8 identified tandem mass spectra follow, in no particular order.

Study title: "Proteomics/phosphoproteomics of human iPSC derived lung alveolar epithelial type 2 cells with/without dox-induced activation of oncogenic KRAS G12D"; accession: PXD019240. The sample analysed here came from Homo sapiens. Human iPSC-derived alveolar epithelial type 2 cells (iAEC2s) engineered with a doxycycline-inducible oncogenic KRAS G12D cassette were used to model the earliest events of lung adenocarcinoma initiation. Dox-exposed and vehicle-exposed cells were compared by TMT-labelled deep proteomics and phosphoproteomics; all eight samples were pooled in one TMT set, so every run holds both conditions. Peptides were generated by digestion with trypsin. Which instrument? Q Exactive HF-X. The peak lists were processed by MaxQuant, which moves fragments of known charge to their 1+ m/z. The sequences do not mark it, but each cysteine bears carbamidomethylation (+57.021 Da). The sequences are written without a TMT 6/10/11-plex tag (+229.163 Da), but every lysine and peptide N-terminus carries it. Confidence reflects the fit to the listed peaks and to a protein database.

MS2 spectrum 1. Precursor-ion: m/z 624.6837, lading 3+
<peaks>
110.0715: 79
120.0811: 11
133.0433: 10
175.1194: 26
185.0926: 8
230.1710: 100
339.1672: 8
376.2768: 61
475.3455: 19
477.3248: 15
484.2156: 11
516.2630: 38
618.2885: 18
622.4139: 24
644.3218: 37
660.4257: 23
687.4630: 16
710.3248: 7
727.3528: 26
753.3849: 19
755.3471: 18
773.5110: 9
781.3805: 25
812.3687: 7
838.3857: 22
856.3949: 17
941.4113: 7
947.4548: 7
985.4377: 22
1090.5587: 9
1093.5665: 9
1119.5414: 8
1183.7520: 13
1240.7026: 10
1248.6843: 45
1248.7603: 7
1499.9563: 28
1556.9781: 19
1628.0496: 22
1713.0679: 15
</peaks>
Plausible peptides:
1) NGDQHPSATLFVK, confident, 99%
Modified residues: only the fixed ones; Backbone bonds with an ion: 6 of 12; Source protein: 1-phosphatidylinositol 4,5-bisphosphate phosphodiesterase delta-1 (PLCD1, P51178); Protein positions: 739-751; Species: Homo sapiens; Residues the ladder does not order: N1-D3, P6-L10
What each peak is: y1+ = 376.2768, y2+ = 475.3455, y3+ = 622.4139, b3+ = 516.2630, b4+ = 644.3218, b5+ = 781.3805, b7-H2O+ = 947.4548, b9-H2O+ = 1119.5414, a5+ = 753.3849, imm H = 110.0715, imm F = 120.0811, intact tag = 230.1710

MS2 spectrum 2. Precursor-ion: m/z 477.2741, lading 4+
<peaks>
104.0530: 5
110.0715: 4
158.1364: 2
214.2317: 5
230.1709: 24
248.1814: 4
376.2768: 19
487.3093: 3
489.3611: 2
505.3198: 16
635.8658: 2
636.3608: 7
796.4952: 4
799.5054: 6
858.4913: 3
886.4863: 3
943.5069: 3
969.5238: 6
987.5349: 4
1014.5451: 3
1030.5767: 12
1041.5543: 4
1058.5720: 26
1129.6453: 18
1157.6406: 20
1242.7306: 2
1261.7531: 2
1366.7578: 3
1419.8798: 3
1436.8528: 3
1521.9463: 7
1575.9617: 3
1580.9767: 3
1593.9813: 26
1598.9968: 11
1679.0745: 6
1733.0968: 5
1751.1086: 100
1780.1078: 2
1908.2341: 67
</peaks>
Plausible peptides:
1) EHRPHTAVLMEK, confident, 99%
Modified residues: only the fixed ones; Backbone bonds with an ion: 7 of 11; Source protein: Tripartite motif-containing protein 26 (TRIM26, Q12899); Protein positions: 129-140; Species: Homo sapiens; Residues the ladder does not order: E1-H5
What each peak is: y1+ = 376.2768, y2+ = 505.3198, y3+ = 636.3608, b5+ = 886.4863, b6+ = 987.5349, b7+ = 1058.5720, b8+ = 1157.6406, b9++ = 635.8658, y2-H2O+ = 487.3093, b6-H2O+ = 969.5238, b7-NH3+ = 1041.5543, a5+ = 858.4913, a7+ = 1030.5767, a8+ = 1129.6453, imm M = 104.0530, imm H = 110.0715, intact tag = 230.1709

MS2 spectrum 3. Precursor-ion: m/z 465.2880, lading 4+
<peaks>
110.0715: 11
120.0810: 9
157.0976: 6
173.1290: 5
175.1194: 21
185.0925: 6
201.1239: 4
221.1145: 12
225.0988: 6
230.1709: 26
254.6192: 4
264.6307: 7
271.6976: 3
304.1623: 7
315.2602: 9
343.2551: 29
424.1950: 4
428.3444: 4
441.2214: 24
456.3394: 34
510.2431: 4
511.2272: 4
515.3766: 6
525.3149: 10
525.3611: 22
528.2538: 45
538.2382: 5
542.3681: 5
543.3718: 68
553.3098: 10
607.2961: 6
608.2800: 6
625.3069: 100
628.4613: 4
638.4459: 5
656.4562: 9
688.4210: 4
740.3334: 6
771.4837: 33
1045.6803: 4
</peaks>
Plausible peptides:
1) WHFIKPTNK, fairly confident, 90%
Modified residues: only the fixed ones; Backbone bonds with an ion: 3 of 8; Source protein: RELT-like protein 1 (RELL1, Q8IUW5); Protein positions: 200-208; Species: Homo sapiens; Residues the ladder does not order: W1-H2, F3-I4, P6-K9
What each peak is: y4+ = 688.4210, y5+ = 1045.6803, b2+ = 553.3098, a2+ = 525.3149, imm H = 110.0715, imm F = 120.0810, intact tag = 230.1709

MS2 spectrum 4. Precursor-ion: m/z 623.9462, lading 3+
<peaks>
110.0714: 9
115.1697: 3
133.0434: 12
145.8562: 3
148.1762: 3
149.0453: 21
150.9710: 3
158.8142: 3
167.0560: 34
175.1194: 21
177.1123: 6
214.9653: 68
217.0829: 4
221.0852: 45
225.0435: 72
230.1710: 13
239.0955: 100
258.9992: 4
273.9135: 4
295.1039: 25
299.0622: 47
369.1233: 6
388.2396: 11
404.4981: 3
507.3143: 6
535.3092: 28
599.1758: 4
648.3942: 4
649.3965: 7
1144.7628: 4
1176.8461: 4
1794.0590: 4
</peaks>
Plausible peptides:
1) GTFLCDECCSVHR, fairly confident, 90%
Modified residues: only the fixed ones; Backbone bonds with an ion: 4 of 12; Source protein: ARF GTPase-activating protein GIT2 (GIT2, Q14161); Protein positions: 27-39; Species: Homo sapiens; Residues the ladder does not order: G1-T2, C5-H12
What each peak is: y1+ = 175.1194, b2+ = 388.2396, b3+ = 535.3092, b4+ = 648.3942, a3+ = 507.3143, imm H = 110.0714, imm C(cam) = 133.0434, intact tag = 230.1710

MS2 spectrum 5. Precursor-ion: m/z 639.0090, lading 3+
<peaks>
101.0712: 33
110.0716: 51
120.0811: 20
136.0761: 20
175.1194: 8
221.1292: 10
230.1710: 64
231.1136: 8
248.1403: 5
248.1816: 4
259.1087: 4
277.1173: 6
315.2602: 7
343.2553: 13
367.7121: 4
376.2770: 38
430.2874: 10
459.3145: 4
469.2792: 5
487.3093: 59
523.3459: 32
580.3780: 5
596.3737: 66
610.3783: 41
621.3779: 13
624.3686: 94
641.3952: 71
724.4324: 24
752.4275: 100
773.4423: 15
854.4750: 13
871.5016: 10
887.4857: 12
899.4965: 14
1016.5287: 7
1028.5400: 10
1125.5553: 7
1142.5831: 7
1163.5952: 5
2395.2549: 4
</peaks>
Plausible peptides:
1) LSGHQFENYSFK, confident, 99%
Modified residues: only the fixed ones; Backbone bonds with an ion: 11 of 11; Source protein: Insulin-like growth factor 2 mRNA-binding protein 2 (IGF2BP2, Q9Y6M1); Protein positions: 140-151; Species: Homo sapiens; Residues the ladder does not order: none
What each peak is: y1+ = 376.2770, y2+ = 523.3459, y3+ = 610.3783, y4+ = 773.4423, y5+ = 887.4857, y6+ = 1016.5287, y7+ = 1163.5952, b1+ = 343.2553, b2+ = 430.2874, b3+ = 487.3093, b4+ = 624.3686, b5+ = 752.4275, b6+ = 899.4965, b7+ = 1028.5400, b8+ = 1142.5831, b5-H2O++ = 367.7121, b8-NH3+ = 1125.5553, a1+ = 315.2602, a3+ = 459.3145, a4+ = 596.3737, a5+ = 724.4324, a6+ = 871.5016, int FE-H2O = 259.1087, int FE = 277.1173, imm Q = 101.0712, imm H = 110.0716, imm F = 120.0811, imm Y = 136.0761, intact tag = 230.1710

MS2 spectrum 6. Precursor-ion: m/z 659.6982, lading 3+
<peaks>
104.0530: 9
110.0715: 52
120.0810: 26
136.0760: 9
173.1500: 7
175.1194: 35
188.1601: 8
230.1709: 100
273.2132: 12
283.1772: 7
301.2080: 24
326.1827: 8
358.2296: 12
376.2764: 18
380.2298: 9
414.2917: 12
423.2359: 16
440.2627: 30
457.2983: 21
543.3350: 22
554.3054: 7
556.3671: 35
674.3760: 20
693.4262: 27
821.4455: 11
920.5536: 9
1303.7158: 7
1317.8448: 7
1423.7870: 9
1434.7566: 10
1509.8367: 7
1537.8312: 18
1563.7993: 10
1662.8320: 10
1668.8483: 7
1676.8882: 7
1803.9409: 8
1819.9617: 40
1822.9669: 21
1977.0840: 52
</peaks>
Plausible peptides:
1) AIEMFMNKNPPAR, confident, 99%
Modified residues: only the fixed ones; Backbone bonds with an ion: 8 of 12; Source protein: Bystin (BYSL, Q13895); Protein positions: 132-144; Species: Homo sapiens; Residues the ladder does not order: M6-K8, P10-A12
What each peak is: y1+ = 175.1194, y4+ = 440.2627, y5+ = 554.3054, y9+ = 1303.7158, y10+ = 1434.7566, y11+ = 1563.7993, y12+ = 1676.8882, b1+ = 301.2080, b2+ = 414.2917, b3+ = 543.3350, b4+ = 674.3760, b5+ = 821.4455, b8+ = 1423.7870, b9+ = 1537.8312, y3-NH3+ = 326.1827, y4-NH3+ = 423.2359, a1+ = 273.2132, a9+ = 1509.8367, precursor+ = 1977.0840, imm M = 104.0530, imm F = 120.0810, intact tag = 230.1709

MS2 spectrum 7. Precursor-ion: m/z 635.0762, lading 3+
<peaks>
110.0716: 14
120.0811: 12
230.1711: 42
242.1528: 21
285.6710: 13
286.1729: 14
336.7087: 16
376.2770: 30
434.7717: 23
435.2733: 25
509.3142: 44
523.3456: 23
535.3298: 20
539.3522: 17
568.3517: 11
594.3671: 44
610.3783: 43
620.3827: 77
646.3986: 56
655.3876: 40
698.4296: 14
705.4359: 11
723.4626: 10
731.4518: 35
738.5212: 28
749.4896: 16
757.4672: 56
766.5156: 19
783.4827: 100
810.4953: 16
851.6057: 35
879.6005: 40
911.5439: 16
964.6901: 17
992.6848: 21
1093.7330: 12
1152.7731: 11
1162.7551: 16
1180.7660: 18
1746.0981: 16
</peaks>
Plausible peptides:
1) GRIPLLLTSLSFK, confident, 99%
Modified residues: only the fixed ones; Backbone bonds with an ion: 8 of 12; Source protein: Protein RRP5 homolog (PDCD11, Q14690); Protein positions: 1176-1188; Species: Homo sapiens; Residues the ladder does not order: G1-L5
What each peak is: y1+ = 376.2770, y2+ = 523.3456, y3+ = 610.3783, y4+ = 723.4626, y5+ = 810.4953, y6+ = 911.5439, b5+ = 766.5156, b6+ = 879.6005, b7+ = 992.6848, b8+ = 1093.7330, b9+ = 1180.7660, b3-NH3+ = 539.3522, b5-NH3+ = 749.4896, b9-H2O+ = 1162.7551, a5+ = 738.5212, a6+ = 851.6057, a7+ = 964.6901, a9+ = 1152.7731, imm F = 120.0811, intact tag = 230.1711

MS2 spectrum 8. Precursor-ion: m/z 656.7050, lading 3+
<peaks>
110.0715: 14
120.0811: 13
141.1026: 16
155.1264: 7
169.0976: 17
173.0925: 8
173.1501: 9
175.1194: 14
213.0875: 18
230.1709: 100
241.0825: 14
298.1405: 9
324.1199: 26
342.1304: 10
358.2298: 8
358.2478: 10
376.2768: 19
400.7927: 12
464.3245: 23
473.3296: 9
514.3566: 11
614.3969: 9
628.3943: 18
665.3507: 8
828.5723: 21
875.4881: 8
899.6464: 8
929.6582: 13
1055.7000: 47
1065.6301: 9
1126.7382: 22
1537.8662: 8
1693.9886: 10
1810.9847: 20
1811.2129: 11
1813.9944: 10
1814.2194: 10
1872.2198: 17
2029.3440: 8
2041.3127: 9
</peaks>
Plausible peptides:
1) AFQKCPICEK, fairly confident, 90%
Modified residues: only the fixed ones; Backbone bonds with an ion: 3 of 9; Source protein: Zinc finger and BTB domain-containing protein 7A (ZBTB7A, O95365); Protein positions: 380-389; Species: Homo sapiens; Residues the ladder does not order: A1-C5, P6-I7, C8-E9
What each peak is: y1+ = 376.2768, y3+ = 665.3507, y5+ = 875.4881, imm F = 120.0811, intact tag = 230.1709